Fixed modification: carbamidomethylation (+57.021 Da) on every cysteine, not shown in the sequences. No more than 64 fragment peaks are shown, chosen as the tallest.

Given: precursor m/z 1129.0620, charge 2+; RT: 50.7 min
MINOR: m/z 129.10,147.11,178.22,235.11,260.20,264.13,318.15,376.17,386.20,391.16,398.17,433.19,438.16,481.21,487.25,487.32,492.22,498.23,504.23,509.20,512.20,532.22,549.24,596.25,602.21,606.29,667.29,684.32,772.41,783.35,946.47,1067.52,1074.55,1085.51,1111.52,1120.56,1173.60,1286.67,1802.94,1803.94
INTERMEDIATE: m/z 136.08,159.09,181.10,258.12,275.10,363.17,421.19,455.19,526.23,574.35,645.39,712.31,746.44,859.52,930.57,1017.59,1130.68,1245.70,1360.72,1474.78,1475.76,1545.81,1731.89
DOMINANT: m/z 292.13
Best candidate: YQYAWANDDISALTASNLLK
Probability: 99%
Molecular formula: C102H153N25O33
Error: +1.4 ppm
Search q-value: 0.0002
Neutral mass: 2256.109 Da
Cleavage: one end was not made by the enzyme
Order not fixed by the main ion series: Y1-Q2, N17-L18
Interpreted peaks:
ion	m/z
y1-H2O	129.10
Imm-Y	136.08
y1	147.11
Imm-W	159.09
int(YA)	235.11
int(AW)	258.12
y2	260.20
a2	264.13
b2-NH3	275.10
b2	292.13
int(QYA)	363.17
int(ASNL)	386.20
int(YAW)	421.19
b3-NH3	438.16
b3	455.19
y4	487.32
int(YAWA)	492.22
a4	498.23
b4-NH3	509.20
b4	526.23
int(QYAW)	549.24
y5	574.35
y6	645.39
a5	684.32
b5	712.31
y7	746.44
y8	859.52
y9	930.57
y10	1017.59
y11	1130.68
y12	1245.70
y13	1360.72
y14	1474.78
y14 13C	1475.76
y15	1545.81
y16	1731.89

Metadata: Experimental condition: run type: standard; material: synthetic tryptic peptide pool. Instrument = Orbitrap Fusion ETD; fragmentation = HCD. Sample: chemically synthesised peptides.